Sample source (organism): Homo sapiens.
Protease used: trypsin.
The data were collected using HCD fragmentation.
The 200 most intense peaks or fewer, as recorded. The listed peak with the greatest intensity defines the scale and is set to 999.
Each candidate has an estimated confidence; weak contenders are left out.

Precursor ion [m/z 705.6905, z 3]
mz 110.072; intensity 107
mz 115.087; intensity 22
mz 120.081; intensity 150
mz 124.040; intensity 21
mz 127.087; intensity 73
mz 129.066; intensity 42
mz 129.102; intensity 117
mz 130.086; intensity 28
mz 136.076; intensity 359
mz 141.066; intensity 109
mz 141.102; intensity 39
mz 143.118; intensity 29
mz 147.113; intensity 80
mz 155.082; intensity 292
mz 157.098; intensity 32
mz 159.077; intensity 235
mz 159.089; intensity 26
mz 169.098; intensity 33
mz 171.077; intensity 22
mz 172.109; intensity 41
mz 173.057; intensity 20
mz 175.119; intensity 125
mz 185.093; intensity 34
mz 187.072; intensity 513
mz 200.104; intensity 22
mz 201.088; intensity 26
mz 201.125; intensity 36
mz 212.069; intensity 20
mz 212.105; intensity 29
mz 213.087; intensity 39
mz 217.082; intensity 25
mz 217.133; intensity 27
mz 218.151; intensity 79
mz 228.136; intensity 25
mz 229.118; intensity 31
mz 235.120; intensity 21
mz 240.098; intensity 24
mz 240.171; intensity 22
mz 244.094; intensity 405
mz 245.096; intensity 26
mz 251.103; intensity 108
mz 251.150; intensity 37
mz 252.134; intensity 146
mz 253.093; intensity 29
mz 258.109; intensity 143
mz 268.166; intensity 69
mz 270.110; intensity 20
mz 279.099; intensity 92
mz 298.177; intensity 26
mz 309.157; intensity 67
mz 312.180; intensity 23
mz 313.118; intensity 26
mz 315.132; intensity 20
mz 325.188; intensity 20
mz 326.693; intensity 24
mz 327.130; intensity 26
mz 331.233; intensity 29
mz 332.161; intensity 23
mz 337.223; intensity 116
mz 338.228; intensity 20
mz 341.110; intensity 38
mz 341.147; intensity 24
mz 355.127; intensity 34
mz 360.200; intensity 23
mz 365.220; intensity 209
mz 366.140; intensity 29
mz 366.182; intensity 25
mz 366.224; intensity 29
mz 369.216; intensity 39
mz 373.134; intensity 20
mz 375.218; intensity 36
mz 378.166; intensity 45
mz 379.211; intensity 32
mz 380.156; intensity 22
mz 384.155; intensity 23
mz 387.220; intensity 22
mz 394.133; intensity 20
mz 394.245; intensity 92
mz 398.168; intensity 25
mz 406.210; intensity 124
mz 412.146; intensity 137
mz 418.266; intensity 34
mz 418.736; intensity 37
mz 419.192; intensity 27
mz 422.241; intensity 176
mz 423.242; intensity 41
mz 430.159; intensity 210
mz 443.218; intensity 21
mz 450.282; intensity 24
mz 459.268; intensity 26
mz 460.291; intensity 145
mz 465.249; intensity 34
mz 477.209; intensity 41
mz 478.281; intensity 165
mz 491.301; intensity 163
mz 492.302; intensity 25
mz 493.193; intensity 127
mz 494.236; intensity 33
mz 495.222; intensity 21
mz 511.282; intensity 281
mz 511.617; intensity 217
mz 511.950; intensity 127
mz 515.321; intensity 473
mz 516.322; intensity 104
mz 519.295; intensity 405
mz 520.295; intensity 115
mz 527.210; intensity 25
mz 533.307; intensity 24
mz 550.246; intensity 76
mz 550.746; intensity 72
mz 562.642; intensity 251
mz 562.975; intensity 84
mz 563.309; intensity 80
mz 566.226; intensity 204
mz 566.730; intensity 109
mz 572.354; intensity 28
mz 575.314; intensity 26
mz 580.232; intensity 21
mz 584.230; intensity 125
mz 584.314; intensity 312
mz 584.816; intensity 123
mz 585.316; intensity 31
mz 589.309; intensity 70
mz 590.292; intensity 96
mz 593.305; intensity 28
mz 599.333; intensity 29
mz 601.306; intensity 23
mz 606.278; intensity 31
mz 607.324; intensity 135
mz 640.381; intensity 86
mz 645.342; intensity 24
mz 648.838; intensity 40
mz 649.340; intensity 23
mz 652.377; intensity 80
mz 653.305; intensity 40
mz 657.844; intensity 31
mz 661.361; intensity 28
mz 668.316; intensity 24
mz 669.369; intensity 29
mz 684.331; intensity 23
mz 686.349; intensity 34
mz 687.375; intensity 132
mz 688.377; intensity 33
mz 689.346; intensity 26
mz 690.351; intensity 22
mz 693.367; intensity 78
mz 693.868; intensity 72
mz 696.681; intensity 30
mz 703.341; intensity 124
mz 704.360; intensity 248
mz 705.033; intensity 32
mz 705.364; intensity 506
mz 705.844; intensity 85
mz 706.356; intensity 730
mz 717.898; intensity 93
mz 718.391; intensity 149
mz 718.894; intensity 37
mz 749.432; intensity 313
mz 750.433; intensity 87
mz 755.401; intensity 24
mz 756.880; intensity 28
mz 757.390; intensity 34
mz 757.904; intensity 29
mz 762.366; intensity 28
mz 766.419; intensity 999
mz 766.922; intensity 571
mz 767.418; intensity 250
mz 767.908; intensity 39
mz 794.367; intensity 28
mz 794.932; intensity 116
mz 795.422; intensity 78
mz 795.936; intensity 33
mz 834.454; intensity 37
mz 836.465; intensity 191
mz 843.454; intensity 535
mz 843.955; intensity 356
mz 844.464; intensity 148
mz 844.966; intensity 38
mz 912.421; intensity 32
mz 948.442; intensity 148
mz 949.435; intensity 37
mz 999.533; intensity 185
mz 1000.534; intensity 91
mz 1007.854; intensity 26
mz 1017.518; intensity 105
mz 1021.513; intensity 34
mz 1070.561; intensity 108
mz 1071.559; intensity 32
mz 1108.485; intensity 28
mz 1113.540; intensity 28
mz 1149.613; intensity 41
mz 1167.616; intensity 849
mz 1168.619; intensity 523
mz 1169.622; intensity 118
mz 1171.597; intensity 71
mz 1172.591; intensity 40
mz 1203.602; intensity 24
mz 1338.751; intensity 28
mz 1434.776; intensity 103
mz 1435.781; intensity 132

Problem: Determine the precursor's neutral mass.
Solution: Using (m/z − 1.00728) × 3, the mass is 2114.050 Da.

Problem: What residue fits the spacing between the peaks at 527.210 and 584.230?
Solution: gap=57.020; residue=glycine (G); residue mass=57.021

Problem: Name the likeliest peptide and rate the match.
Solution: GEAGDPGPPGLPAYSPHPSLAK
Probability correct: 99%
Other possibilities: none

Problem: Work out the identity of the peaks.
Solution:
110.072 → imm H
127.087 → internal-PG-CO
129.066 → internal-AG
129.102 → y1-H2O
130.086 → y1-NH3
136.076 → imm Y
141.102 → internal-PA-CO
147.113 → y1
155.082 → internal-PG
157.098 → internal-SP-CO
159.077 → a2
169.098 → internal-PA
173.057 → internal-GD
185.093 → internal-SP
187.072 → b2
201.088 → internal-EA
201.125 → y2-NH3
213.087 → internal-DP
218.151 → y2
235.120 → internal-PH
240.098 → b3-H2O
244.094 → internal-AGD
245.096 → internal-AGD M+1
251.103 → internal-YS
252.134 → internal-PGP
258.109 → b3
268.166 → internal-PGL
270.110 → internal-GDP
298.177 → internal-PSL
309.157 → internal-GPPG
315.132 → b4
326.693 → y6^2
327.130 → internal-GDPG
331.233 → y3
332.161 → internal-PAY
341.147 → internal-AGDP
365.220 → internal-PPGL
366.224 → internal-PPGL M+1
369.216 → internal-PSLA
373.134 → internal-EAGD
375.218 → y7^2
406.210 → internal-PGPPG
412.146 → b5-H2O
418.266 → y4
418.736 → y8^2
419.192 → internal-PAYS
430.159 → b5
515.321 → y5
516.322 → y5 M+1
519.295 → internal-PGPPGL
520.295 → internal-PGPPGL M+1
527.210 → b6
533.307 → internal-PPGLPA
566.226 → b7-H2O
575.314 → y11-H2O^2
584.230 → b7
584.314 → y11^2
584.816 → y11^2 M+1
585.316 → y11^2 M+2
652.377 → y6
653.305 → internal-PAYSPH
669.369 → y13^2
717.898 → y14^2
749.432 → y7
750.433 → y7 M+1
757.904 → y15-NH3^2
766.419 → y15^2
766.922 → y15^2 M+1
767.418 → y15^2 M+2
794.932 → y16^2
834.454 → y17-H2O^2
836.465 → y8
843.454 → y17^2
843.955 → y17^2 M+1
948.442 → b11
999.533 → y9
1000.534 → y9 M+1
1070.561 → y10
1071.559 → y10 M+1
1149.613 → y11-H2O
1167.616 → y11
1168.619 → y11 M+1
1169.622 → y11 M+2
1434.776 → y14
1435.781 → y14 M+1

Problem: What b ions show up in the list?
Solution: b2, b3, b4, b5, b6, b7 and b11.

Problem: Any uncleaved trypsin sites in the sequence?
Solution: Count: 0.